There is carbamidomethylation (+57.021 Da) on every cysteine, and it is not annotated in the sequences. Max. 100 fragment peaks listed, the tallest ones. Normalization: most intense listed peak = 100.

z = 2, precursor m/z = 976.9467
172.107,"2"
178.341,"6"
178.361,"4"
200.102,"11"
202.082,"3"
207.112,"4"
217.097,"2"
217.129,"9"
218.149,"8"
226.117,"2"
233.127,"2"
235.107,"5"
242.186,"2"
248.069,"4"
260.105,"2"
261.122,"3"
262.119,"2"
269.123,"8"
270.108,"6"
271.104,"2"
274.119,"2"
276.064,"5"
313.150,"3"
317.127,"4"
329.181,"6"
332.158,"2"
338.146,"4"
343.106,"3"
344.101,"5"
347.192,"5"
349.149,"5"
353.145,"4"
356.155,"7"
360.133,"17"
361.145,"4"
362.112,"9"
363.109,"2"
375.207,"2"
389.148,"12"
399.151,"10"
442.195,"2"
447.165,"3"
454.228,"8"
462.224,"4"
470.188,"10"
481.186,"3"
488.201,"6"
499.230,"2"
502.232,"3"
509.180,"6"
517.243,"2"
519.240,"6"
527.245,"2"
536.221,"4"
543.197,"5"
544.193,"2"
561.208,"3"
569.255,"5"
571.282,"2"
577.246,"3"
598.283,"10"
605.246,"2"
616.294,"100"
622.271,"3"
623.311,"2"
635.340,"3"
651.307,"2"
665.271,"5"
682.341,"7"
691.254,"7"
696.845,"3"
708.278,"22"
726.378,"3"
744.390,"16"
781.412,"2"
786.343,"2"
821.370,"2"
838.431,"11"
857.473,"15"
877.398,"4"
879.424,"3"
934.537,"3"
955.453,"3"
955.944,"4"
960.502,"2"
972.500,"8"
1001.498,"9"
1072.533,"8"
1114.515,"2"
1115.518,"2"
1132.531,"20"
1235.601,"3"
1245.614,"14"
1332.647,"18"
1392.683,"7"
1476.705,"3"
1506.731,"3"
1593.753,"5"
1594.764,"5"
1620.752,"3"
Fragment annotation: [(172.11, "a(2)"), (200.10, "b(2)"), (202.08, "int. SN"), (218.15, "y(2)"), (242.19, "int. LK"), (248.07, "int. CS"), (260.11, "int. VC"), (262.12, "int. NF"), (270.11, "int. PGD"), (276.06, "int. CD"), (329.18, "y(3)-H2O"), (344.10, "int. CSN-H2O"), (347.19, "y(3)"), (349.15, "int. SNF"), (360.13, "b(3)"), (362.11, "int. CSN"), (389.15, "int. LCD"), (399.15, "int. PGDE"), (447.17, "b(4)"), (462.22, "y(4)"), (470.19, "int. PGDEA"), (502.23, "int. LCDL"), (509.18, "int. CSNF"), (517.24, "int. CDLK"), (519.24, "y(5)"), (536.22, "int. FLCD"), (543.20, "b(5)-H2O"), (561.21, "b(5)"), (598.28, "y(6)-H2O"), (616.29, "y(6)"), (623.31, "y(11)++"), (691.25, "b(6)-NH3"), (696.85, "y(12)++"), (708.28, "b(6)"), (726.38, "y(7)-H2O"), (744.39, "y(7)"), (857.47, "y(8)"), (877.40, "y(15)++"), (972.50, "y(9)"), (1114.52, "y(10)-H2O"), (1115.52, "y(10)-H2O 13C"), (1132.53, "y(10)"), (1245.61, "y(11)"), (1392.68, "y(12)"), (1506.73, "y(13)"), (1593.75, "y(14)"), (1594.76, "y(14) 13C")]
Top hit: (carb)-GVCSNFLCDLKPGDEAK
Certainty: 85%
Could also be: none in contention
Modified residues: carbamylation on the N-terminus | Formula: C81H129N23O29S2 | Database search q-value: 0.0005 | Observed mass: 1951.879 Da | Residues the ladder does not order: G1-V2, A16-K17

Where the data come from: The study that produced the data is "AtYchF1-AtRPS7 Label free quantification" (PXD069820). The sample was sourced from Arabidopsis thaliana. Label-free proteomics of Arabidopsis seedlings overexpressing AtYchF1 or AtRPS7 in their respective knockdown mutant backgrounds. Lines expressing interaction-deficient mutant forms are included to assess the functional significance of the YchF1–RPS7 interaction, with Columbia wild type as a control. Total protein from 11-day-old whole seedlings, chloroform-methanol precipitation, urea lysis, DTT/iodoacetamide, overnight tryptic digestion, C18 desalting; label-free LC-MS/MS on an Orbitrap Fusion Lumos. Sample details: material: whole seedlings; time: 11 days old. The digesting enzyme was trypsin. Note that the data were acquired on Orbitrap Fusion Lumos with HCD fragmentation.